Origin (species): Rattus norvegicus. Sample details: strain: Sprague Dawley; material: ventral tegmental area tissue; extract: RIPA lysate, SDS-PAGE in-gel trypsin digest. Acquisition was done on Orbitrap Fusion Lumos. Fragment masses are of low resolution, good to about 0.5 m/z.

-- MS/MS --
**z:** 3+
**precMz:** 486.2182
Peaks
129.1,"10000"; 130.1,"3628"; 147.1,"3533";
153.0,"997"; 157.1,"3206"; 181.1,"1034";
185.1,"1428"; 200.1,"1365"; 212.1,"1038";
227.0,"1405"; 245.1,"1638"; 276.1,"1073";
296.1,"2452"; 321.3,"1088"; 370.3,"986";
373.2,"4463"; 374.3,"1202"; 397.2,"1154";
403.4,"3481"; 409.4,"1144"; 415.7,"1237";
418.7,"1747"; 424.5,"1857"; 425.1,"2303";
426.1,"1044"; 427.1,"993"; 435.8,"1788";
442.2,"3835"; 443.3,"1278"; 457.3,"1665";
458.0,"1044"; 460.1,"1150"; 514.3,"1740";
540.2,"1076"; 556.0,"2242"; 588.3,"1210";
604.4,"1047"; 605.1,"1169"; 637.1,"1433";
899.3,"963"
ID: SPM(ox)KEEAKS(ph)PEK
Certainty: firm
PTMs: oxidation on M3 and phosphorylation on S9
Formula: C57H98N15O25PS
Share of listed intensity explained: 51%
Cleavages seen: 7 of 11
Species: Rattus norvegicus
Fragment ions:
129.1: y1-H2O
147.1: y1
157.1: a2
185.1: b2
276.1: y2
321.3: y6-H3PO4++
370.3: y6++
373.2: y3
374.3: y3 M+1
425.1: y10+++
442.2: y4-H3PO4 or b4-H2O
460.1: b4
514.3: y9-H3PO4++
540.2: y4
637.1: y10++
899.3: b8-H2O or y8-H3PO4